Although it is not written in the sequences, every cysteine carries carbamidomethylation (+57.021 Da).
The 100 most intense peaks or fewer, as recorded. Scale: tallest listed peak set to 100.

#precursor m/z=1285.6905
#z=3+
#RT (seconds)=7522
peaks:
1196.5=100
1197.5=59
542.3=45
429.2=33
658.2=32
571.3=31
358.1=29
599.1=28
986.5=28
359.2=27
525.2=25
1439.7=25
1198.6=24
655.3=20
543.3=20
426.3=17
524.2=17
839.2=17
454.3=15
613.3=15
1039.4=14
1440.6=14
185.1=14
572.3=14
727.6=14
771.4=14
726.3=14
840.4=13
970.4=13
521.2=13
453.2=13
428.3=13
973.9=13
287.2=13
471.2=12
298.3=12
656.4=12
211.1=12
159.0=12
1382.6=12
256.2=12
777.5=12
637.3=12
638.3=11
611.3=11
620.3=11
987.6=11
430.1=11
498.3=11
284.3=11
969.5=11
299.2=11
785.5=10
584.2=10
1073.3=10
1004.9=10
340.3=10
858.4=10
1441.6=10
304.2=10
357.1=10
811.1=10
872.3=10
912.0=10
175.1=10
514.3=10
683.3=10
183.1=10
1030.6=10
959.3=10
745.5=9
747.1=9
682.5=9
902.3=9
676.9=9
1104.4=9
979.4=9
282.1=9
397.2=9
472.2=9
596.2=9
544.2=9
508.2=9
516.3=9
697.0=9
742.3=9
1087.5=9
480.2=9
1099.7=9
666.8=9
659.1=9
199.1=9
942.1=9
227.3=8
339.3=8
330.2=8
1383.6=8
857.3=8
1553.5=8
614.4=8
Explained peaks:
175.1 → y1 +R
359.2 → y3 +IA
571.3 → y5 +PD
658.2 → y6 +S
771.4 → y7 +L
872.3 → y8 +T
986.5 → y9 +N
1196.5 → y11 +PI
1382.6 → y12 +W
1439.7 → y13 +G
185.1 → b2 +IA
256.2 → b3 +A
357.1 → b4 +T
471.2 → b5 +N
542.3 → b6 +A
655.3 → b7 +I
742.3 → b8 +S
857.3 → b9 +D
429.2 → b9^2
970.4 → b10 +I
453.2 → b5-H2O
524.2 → b6-H2O
514.3 → a6
159.0 → imm. W
543.3 → b6 13C
572.3 → y5 13C
659.1 → y6 13C
987.6 → y9 13C
1197.5 → y11 13C
1383.6 → y12 13C
1440.6 → y13 13C
Peptide matches:
1. IAATNAISDIFAM[Oxidation]GGKPIM[Oxidation]AIAILGWPINTLSPDIAR (confidence 99%)
Mods: oxidation on M13 and oxidation on M19
Theoretical neutral mass: 3854.0474 Da
Precursor error: +0.6 ppm
Backbone bonds with an ion: 19 of 36
Neutral mass: 3854.050 Da
Order not shown by the fragments: I1-A2, F11-L24, P27-I28, P33-D34, I35-A36

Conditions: Origin (species): Salmonella phage SPN3US. Enzyme used for proteolysis: trypsin. Measured on Orbitrap Fusion Lumos. The fragment scans are low resolution (about ±0.5 m/z).